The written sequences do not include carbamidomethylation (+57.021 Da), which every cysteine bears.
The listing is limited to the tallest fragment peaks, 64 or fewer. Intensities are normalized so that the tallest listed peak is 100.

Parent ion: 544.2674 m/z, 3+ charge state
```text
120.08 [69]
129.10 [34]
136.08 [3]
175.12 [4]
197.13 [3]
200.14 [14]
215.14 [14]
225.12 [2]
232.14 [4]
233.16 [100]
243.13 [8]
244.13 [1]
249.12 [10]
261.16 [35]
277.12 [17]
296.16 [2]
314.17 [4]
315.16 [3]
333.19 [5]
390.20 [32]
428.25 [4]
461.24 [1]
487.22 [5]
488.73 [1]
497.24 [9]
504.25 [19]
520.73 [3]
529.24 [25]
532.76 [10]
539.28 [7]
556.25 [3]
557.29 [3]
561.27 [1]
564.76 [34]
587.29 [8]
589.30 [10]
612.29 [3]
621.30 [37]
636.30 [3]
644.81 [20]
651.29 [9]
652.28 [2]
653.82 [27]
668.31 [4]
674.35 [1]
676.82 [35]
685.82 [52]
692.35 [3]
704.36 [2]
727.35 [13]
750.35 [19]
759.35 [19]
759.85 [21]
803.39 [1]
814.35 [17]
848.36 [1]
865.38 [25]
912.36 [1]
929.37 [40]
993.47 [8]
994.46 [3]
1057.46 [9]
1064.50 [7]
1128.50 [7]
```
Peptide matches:
#1 LFELAKDYM(ox)NGTGR, 99%
PTMs: oxidation on M9; Elemental formula: C71H111N19O23S; Precursor error: -1.1 ppm; Protein: Nicotinamide/nicotinic acid mononucleotide adenylyltransferase 1 (NMNAT1, Q9HAN9); Residues: 27-40; Order taken from the database: none
Fragment matches:
```text
120.08 [69] "F immonium"
129.10 [34] "none"
136.08 [3] "Y immonium"
175.12 [4] "y1"
197.13 [3] "none"
200.14 [14] "int. AK"
215.14 [14] "int. EL-CO"
225.12 [2] "int. EL-H2O"
232.14 [4] "y2"
233.16 [100] "a2"
243.13 [8] "int. EL"
244.13 [1] "int. KD"
249.12 [10] "int. FE-CO"
261.16 [35] "b2"
277.12 [17] "int. FE"
296.16 [2] "int. ELA-H2O"
314.17 [4] "int. ELA"
315.16 [3] "int. AKD"
333.19 [5] "y3"
390.20 [32] "b3"
428.25 [4] "int. LAKD"
461.24 [1] "int. FELA"
487.22 [5] "y5-NH3"
488.73 [1] "none"
497.24 [9] "y9-CH4SO++"
504.25 [19] "y5"
520.73 [3] "y9-NH3++"
529.24 [25] "y9++"
532.76 [10] "y10-CH4SO++"
539.28 [7] "none"
556.25 [3] "y10-NH3++"
557.29 [3] "none"
561.27 [1] "none"
564.76 [34] "y10++"
587.29 [8] "y6-CH4SO"
589.30 [10] "none"
612.29 [3] "b10-H2O++"
621.30 [37] "b10++"
636.30 [3] "none"
644.81 [20] "none"
651.29 [9] "y6"
652.28 [2] "none"
653.82 [27] "y12-CH4SO++"
668.31 [4] "none"
674.35 [1] "none"
676.82 [35] "y12-H2O++"
685.82 [52] "y12++"
692.35 [3] "none"
704.36 [2] "none"
727.35 [13] "y13-CH4SO++"
750.35 [19] "y13-H2O++"
759.35 [19] "y13++"
759.85 [21] "y13++ isotope"
803.39 [1] "none"
814.35 [17] "y7"
848.36 [1] "none"
865.38 [25] "y8-CH4SO"
912.36 [1] "none"
929.37 [40] "y8"
993.47 [8] "y9-CH4SO"
994.46 [3] "none"
1057.46 [9] "y9"
1064.50 [7] "y10-CH4SO"
1128.50 [7] "y10"
```

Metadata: The analysed material came from Homo sapiens. For digestion, trypsin was used. The method of fragmentation was HCD.